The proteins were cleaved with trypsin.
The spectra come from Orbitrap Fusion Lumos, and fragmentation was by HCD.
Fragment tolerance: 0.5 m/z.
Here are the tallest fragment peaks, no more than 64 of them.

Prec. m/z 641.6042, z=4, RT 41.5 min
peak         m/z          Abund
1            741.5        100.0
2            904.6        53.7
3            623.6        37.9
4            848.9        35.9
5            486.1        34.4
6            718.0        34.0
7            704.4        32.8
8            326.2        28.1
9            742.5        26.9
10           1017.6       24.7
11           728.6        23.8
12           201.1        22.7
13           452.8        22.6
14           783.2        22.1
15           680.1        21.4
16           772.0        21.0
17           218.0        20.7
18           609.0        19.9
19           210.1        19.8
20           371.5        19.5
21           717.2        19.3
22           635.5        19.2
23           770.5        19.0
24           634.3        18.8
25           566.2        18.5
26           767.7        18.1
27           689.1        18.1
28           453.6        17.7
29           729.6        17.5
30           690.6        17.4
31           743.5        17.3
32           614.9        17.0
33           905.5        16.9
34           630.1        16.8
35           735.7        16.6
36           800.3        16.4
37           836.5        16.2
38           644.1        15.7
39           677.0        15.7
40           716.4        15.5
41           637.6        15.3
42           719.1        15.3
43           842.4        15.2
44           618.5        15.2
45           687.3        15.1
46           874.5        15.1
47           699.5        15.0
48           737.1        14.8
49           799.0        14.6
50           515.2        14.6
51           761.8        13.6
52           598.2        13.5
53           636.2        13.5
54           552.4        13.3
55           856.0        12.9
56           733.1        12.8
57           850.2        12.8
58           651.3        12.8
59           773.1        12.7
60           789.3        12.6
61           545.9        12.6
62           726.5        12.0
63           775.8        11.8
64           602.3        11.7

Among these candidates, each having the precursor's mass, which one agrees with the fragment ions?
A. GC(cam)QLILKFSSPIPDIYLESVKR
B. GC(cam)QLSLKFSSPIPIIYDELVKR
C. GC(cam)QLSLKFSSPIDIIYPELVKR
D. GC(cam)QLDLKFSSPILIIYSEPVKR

Select C (GC(cam)QLSLKFSSPIDIIYPELVKR).

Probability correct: 99%
Fragment matches:
218.0 → b2
486.1 → y12^3
515.2 → y4 or y13^3
623.6 → y10^2
680.1 → y11^2
728.6 → y12^2
741.5 → y6
742.5 → y6 13C
772.0 → y13^2
904.6 → y7
905.5 → y7 13C
1017.6 → y8